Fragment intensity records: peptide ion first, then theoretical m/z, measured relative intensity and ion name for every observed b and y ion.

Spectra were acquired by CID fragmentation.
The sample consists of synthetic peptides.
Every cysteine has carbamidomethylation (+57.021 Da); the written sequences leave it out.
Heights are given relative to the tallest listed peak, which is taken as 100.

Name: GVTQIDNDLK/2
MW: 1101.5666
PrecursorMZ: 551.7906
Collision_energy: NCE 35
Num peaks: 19
157.097 1 b2
258.145 6 b3
260.197 7 y2
359.193 1 y6++
375.224 4 y3
386.203 4 b4
423.222 4 y7++
473.746 100 y8++
489.267 7 y4
499.287 19 b5
523.280 1 y9++
604.294 45 y5
614.314 4 b6
717.378 37 y6
728.357 2 b7
843.384 7 b8
845.436 15 y7
946.484 15 y8
956.468 7 b9

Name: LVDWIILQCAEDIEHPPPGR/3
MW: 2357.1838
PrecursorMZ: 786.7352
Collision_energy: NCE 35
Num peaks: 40
232.140 1 y2
262.153 1 y5++
328.187 4 b3
329.193 1 y3
330.682 1 y6++
395.204 1 y7++
426.246 1 y4
451.746 2 y8++
509.259 4 y9++
514.266 9 b4
523.299 11 y5
573.781 4 y10++
609.299 23 y11++
627.350 18 b5
660.358 1 y6
689.314 64 y12++
740.434 18 b6
753.344 34 y13++
809.886 62 y14++
853.518 17 b7
866.428 100 y15++
902.484 1 y8
918.453 2 b15++
922.970 44 y16++
981.577 14 b8
1016.009 16 y17++
1017.511 5 y9
1073.523 61 y18++
1092.543 1 b19++
1123.057 1 y19++
1141.607 6 b9
1146.554 1 y10
1212.645 1 b10
1217.591 1 y11
1341.687 1 b11
1377.622 1 y12
1456.714 1 b12
1569.798 1 b13
1698.841 1 b14
1835.900 1 b15

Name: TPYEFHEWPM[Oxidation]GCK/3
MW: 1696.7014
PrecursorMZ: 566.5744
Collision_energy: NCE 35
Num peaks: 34
199.108 10 b2
256.104 1 y4++
304.630 23 y5++
307.143 2 y2
362.171 3 b3
364.165 7 y3
388.174 12 b6++
397.670 8 y6++
452.695 31 b7++
462.191 3 y7++
491.214 8 b4
511.200 21 y4
530.721 15 y8++
545.735 100 b8++
594.261 2 b9++
604.255 29 y9++
608.253 67 y5
638.282 3 b5
667.779 4 b10++
668.776 22 y10++
696.290 4 b11++
750.308 95 y11++
775.341 9 b6
776.305 4 b12++
794.332 22 y6
798.834 43 y12++
904.384 13 b7
923.375 7 y7
1060.434 1 y8
1090.463 6 b8
1207.502 1 y9
1334.551 1 b10
1336.545 1 y10
1391.573 1 b11

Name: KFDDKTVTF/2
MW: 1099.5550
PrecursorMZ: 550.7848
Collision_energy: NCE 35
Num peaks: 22
166.086 9 y1
267.134 63 y2
276.171 11 b2
298.176 1 y5++
355.690 1 y6++
366.202 2 y3
368.187 2 b6++
391.198 23 b3
413.203 1 y7++
417.721 8 b7++
467.250 4 y4
468.245 57 b8++
486.737 2 y8++
506.225 33 b4
595.345 25 y5
634.320 22 b5
710.372 31 y6
735.367 14 b6
825.399 53 y7
834.436 67 b7
935.483 10 b8
972.467 100 y8

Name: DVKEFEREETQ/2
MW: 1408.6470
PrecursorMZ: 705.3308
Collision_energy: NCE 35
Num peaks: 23
215.103 1 b2
248.124 9 y2
343.198 3 b3
377.167 1 y3
472.240 15 b4
506.209 1 y4
517.251 2 b8++
534.236 3 y8++
581.772 7 b9++
598.283 85 y9++
619.309 5 b5
632.296 18 b10++
647.817 100 y10++
662.310 21 y5
748.351 5 b6
791.353 15 y6
904.452 7 b7
938.421 56 y7
1033.495 7 b8
1067.464 54 y8
1162.537 24 b9
1195.559 6 y9
1263.585 11 b10

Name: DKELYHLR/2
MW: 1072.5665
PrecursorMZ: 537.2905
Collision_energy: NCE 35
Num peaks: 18
175.119 8 y1
244.129 13 b2
288.203 11 y2
325.163 1 b5++
351.208 1 y5++
373.172 20 b3
415.730 5 y6++
425.262 32 y3
450.235 1 b7++
479.777 100 y7++
486.256 15 b4
588.325 52 y4
649.319 14 b5
701.409 69 y5
786.378 9 b6
830.452 81 y6
899.462 11 b7
958.547 1 y7

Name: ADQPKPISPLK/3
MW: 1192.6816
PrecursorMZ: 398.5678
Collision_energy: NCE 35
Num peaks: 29
147.113 3 y1
179.128 2 y3++
187.071 20 b2
222.644 4 y4++
260.197 4 y2
270.642 9 b5++
279.186 1 y5++
315.130 11 b3
319.169 2 b6++
327.713 22 y6++
357.250 12 y3
375.711 4 b7++
391.760 1 y7++
412.183 1 b4
419.227 3 b8++
440.287 100 y8++
444.282 18 y4
467.753 1 b9++
504.316 37 y9++
524.295 2 b10++
540.278 3 b5
557.366 3 y5
561.830 28 y10++
637.330 1 b6
654.419 25 y6
750.414 1 b7
782.513 1 y7
837.446 1 b8
879.566 1 y8

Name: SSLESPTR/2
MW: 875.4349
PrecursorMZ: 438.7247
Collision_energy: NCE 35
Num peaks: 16
175.071 23 b2
175.119 23 y1
276.167 3 y2
288.155 15 b3
295.151 1 y5++
351.693 99 y6++
373.219 38 y3
395.209 13 y7++
417.198 54 b4
460.251 98 y4
504.230 14 b5
589.294 100 y5
601.283 3 b6
702.330 66 b7
702.378 66 y6
789.410 2 y7

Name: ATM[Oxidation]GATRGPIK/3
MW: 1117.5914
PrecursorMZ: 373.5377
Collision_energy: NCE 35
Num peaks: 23
147.113 5 y1
173.092 14 b2
179.128 1 y3++
260.197 7 y2
320.127 7 b3
353.171 21 b7++
357.250 9 y3
371.732 1 y7++
381.682 1 b8++
400.243 61 y8++
414.271 4 y4
430.208 33 b9++
448.186 2 b5
473.761 100 y9++
486.750 12 b10++
524.284 27 y10++
570.372 1 y5
671.420 1 y6
705.335 1 b7
742.457 1 y7
762.356 1 b8
799.478 1 y8
859.409 1 b9

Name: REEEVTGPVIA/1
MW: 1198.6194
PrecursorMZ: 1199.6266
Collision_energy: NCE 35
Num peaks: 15
399.260 4 y4
415.194 33 b3
456.282 1 y5
544.236 63 b4
557.329 4 y6
643.305 16 b5
656.398 3 y7
744.352 27 b6
785.440 4 y8
801.374 33 b7
898.427 5 b8
914.483 1 y9
997.495 48 b9
1043.526 1 y10
1110.579 100 b10